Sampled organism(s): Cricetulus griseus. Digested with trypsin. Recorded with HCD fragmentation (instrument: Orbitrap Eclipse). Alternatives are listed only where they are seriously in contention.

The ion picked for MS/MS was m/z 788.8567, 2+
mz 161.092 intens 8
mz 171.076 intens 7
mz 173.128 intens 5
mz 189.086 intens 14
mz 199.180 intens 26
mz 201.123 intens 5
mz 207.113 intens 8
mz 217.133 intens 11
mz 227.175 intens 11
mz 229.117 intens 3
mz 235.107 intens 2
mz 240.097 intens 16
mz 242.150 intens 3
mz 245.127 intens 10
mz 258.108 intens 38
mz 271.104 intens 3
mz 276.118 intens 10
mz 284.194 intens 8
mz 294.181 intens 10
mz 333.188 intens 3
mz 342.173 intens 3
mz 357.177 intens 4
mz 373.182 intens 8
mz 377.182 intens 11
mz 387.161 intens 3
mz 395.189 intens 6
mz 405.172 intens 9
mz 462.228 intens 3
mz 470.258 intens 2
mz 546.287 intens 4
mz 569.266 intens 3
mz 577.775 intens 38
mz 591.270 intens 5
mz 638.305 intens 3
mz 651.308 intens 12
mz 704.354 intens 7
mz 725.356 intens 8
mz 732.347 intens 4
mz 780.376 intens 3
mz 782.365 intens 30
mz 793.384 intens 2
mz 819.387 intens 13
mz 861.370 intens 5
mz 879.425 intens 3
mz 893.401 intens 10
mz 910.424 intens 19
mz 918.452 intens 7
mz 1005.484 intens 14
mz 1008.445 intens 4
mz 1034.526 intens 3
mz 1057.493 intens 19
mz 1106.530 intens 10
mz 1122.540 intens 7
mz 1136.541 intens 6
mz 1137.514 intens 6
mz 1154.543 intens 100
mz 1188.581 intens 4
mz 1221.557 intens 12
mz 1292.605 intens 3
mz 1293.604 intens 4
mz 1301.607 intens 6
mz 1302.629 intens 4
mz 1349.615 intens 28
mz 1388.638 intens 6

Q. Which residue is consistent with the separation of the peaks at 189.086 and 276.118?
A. The difference is 87.032, which corresponds to serine (S), residue mass 87.032.

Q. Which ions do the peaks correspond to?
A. 161.09 -> a2; 171.08 -> b2-H2O; 189.09 -> b2; 207.11 -> int. SF-CO; 217.13 -> int. FP-CO; 235.11 -> int. SF; 245.13 -> int. FP; 258.11 -> b3-H2O; 276.12 -> b3; 294.18 -> y2; 387.16 -> int. QGSN; 405.17 -> b4-H2O; 569.27 -> y10-NH3^2+; 577.78 -> y10^2+; 638.31 -> y5; 651.31 -> y11^2+; 782.37 -> y7; 893.40 -> y8-NH3; 910.42 -> y8; 1057.49 -> y9; 1136.54 -> y10-H2O; 1137.51 -> y10-NH3; 1154.54 -> y10; 1301.61 -> y11; 1388.64 -> y12

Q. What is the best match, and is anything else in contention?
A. TSSFPFQGSNTEFK, 90%
Likely interfering peptide: ILGADTSVDLEETGR (2+), giving 227.18 -> b2; 284.19 -> b3; 333.19 -> y3; 462.23 -> y4; 470.26 -> b5; 591.27 -> y5; 704.35 -> y6; 819.39 -> y7; 918.45 -> y8; 1005.48 -> y9; 1106.53 -> y10; 1221.56 -> y11; 1349.62 -> y13